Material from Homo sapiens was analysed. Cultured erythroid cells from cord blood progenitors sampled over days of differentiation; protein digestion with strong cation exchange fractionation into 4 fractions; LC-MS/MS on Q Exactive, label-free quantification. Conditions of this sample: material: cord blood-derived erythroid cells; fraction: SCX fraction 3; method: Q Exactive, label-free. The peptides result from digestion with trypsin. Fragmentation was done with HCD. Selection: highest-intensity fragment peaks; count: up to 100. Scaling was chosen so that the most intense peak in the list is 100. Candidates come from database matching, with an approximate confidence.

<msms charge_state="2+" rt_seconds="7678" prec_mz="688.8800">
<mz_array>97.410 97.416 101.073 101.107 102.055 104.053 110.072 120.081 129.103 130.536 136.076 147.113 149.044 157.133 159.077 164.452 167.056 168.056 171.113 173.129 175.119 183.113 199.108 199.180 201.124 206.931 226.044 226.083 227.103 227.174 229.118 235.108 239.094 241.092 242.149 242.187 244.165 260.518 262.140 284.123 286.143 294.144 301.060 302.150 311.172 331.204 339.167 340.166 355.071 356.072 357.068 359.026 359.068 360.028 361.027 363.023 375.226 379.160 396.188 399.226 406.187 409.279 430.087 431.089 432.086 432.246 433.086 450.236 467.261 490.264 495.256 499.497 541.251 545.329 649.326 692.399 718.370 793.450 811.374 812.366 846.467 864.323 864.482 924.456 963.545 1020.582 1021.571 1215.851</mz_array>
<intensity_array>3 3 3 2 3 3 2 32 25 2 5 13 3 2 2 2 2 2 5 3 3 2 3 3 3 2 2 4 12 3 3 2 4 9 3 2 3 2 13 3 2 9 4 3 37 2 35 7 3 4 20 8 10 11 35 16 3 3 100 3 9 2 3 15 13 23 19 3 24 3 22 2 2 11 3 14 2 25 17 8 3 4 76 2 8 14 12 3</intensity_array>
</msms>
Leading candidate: Q[Deamidated]NIGVATFIGLDK
Certainty: 0.75
Not ruled out: QNIGVATFIGLDK at M+1, probability 0.10; none of these, probability 0.15
Protein's organism: Homo sapiens
Peak assignments for the first candidate: 101.107: immonium K; 102.055: a1; 120.081: immonium F; 129.103: y1-H2O; 147.113: y1; 171.113: int(IG); 201.124: int(LD-CO); 226.083: b2-H2O; 229.118: int(LD); 262.140: y2; 286.143: int(GLD); 339.167: b3-H2O; 375.226: y3; 396.188: b4-H2O; 399.226: int(IGLD); 432.246: y4; 495.256: b5-H2O; 545.329: y5; 692.399: y6; 793.450: y7; 846.467: y8-H2O; 864.482: y8; 963.545: y9; 1020.582: y10